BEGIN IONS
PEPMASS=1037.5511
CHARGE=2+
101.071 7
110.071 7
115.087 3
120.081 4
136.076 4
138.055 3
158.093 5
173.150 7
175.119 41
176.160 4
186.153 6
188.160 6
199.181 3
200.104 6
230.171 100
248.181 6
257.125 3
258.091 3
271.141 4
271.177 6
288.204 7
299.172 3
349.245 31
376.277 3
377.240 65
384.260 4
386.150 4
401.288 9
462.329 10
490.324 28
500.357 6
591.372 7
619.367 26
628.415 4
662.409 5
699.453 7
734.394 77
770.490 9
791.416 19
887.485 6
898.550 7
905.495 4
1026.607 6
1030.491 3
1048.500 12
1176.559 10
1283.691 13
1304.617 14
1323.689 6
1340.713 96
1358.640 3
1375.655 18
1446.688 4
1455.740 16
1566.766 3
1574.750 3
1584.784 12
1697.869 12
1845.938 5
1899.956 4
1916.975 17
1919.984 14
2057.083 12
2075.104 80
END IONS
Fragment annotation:
* 175.119 = y1 +R
* 288.204 = y2 +I
* 401.288 = y3 +L
* 500.357 = y4 +V
* 628.415 = y5 +Q
* 699.453 = y6 +A
* 770.490 = y7 +A
* 898.550 = y8 +Q
* 1026.607 = y9 +Q
* 1283.691 = y11 +PC(+57.02)
* 1340.713 = y12 +G
* 1455.740 = y13 +D
* 1584.784 = y14 +E
* 1697.869 = y15 +L
* 377.240 = b1 +(+229.16)-F
* 490.324 = b2 +L
* 619.367 = b3 +E
* 734.394 = b4 +D
* 791.416 = b5 +G
* 1048.500 = b7 +PC(+57.02)
* 1176.559 = b8 +Q
* 1304.617 = b9 +Q
* 1375.655 = b10 +A
* 1446.688 = b11 +A
* 1574.750 = b12 +Q
* 158.093 = y1-NH3
* 271.177 = y2-NH3
* 384.260 = y3-NH3
* 1323.689 = y12-NH3
* 1566.766 = y14-H2O
* 1030.491 = b7-H2O
* 1358.640 = b10-NH3
* 349.245 = a1
* 462.329 = a2
* 591.372 = a3
* 200.104 = int QA
* 257.125 = int QQ
* 258.091 = int PC(+57.02)
* 271.141 = int QAA
* 299.172 = int AQV
* 386.150 = int PC(+57.02)Q
* 101.071 = immonium Q
* 120.081 = immonium F
* 230.171 = cleaved tag
Call: (+229.16)-FLEDGPC(+57.02)QQAAQVLIR
Estimated confidence: very high, 99%
Precursor mass error: -0.2 ppm
Intensity explained: 79%
Bond coverage: 14 of 15
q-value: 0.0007
From protein: PH-interacting protein (PHIP, Q8WWQ0)
Residues: 22-37
Precursor neutral mass: 2073.088 Da

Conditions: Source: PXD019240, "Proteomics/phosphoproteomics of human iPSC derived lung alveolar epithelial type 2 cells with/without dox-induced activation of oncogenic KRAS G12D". Material from Homo sapiens was analysed. The sample: strain: iPSC line with NKX2-1 GFP and SFTPC tdTomato reporters; material: iPSC-derived alveolar epithelial type 2 cells; genotype: doxycycline-inducible KRAS G12D in AAVS1; extract: whole proteome; tmt mix: doxycycline vs vehicle. Protease for the digest: trypsin. Tandem mass spectra were obtained on Q Exactive HF-X. Fragment m/z values are singly charged equivalents where a charge could be assigned, and as recorded otherwise.